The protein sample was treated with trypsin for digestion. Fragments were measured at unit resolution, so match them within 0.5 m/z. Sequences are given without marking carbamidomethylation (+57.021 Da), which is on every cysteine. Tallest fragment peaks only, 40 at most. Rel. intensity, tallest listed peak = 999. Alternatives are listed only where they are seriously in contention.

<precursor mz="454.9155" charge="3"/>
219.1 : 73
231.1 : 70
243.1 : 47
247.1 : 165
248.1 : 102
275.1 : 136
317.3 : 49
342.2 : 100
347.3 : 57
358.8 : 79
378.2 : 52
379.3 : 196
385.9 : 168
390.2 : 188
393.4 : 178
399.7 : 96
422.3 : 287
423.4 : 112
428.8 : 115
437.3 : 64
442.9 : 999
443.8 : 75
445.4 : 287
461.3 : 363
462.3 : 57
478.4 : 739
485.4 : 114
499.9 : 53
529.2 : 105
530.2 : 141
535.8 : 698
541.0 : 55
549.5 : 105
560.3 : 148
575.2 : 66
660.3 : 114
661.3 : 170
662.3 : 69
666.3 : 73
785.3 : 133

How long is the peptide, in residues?
Number of residues: 12.

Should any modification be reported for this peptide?
None.

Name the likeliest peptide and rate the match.
EYDGKPLVNVTK
Reliability: 0.99

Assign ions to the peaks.
b(8)-18^2+ (442.9); y(9)^2+ (478.4); y(10)^2+ (535.8); y(4) (461.3); b(3)-18 (390.2); b(7)-18^2+ (393.4); y(7)^2+ (385.9); y(5) (560.3); b(2)-18 (275.1); b(7)-18 (785.3); b(10)-18^2+ (549.5); b(5)-18 (575.2); y(4) iso1 (462.3); y(3) (347.3); b(9)-18^2+ (499.9)